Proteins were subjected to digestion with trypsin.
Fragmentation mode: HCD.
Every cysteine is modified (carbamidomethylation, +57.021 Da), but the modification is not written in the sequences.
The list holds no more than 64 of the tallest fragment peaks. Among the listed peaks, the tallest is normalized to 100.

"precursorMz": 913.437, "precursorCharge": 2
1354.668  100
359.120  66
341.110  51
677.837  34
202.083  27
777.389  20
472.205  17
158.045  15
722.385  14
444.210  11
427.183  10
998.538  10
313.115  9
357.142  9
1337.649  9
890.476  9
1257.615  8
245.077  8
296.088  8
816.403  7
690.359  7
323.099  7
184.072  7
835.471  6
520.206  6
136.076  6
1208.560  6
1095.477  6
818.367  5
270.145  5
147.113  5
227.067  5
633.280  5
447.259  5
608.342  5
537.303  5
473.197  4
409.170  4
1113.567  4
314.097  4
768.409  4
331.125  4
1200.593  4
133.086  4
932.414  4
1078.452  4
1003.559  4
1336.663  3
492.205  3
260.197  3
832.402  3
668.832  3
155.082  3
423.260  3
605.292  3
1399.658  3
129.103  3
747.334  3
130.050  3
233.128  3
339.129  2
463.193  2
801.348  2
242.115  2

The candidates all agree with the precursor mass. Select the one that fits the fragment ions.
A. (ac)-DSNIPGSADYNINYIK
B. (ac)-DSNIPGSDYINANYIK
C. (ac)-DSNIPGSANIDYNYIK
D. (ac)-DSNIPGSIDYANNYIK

Candidate B, (ac)-DSNIPGSDYINANYIK. Matched fragment ions of the b and y series: 13 for A, 17 for B, 13 for C and 14 for D.

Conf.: 0.99
Fragment ions: 129.10 [y1-H2O], 130.05 [a1], 136.08 [Y immonium], 147.11 [y1], 155.08 [internal PG], 158.05 [b1], 184.07 [internal SN-H2O], 202.08 [internal SN], 227.07 [b2-H2O], 242.12 [internal PGS], 245.08 [b2], 260.20 [y2], 331.13 [a3], 341.11 [b3-H2O], 357.14 [internal PGSD], 359.12 [b3], 423.26 [y3], 444.21 [a4], 463.19 [internal NANY], 472.21 [b4], 520.21 [internal PGSDY], 537.30 [y4], 608.34 [y5], 668.83 [y12-H2O^2+], 677.84 [y12^2+], 722.39 [y6], 835.47 [y7], 998.54 [y8], 1113.57 [y9], 1200.59 [y10], 1257.62 [y11], 1336.66 [y12-H2O], 1337.65 [y12-NH3], 1354.67 [y12]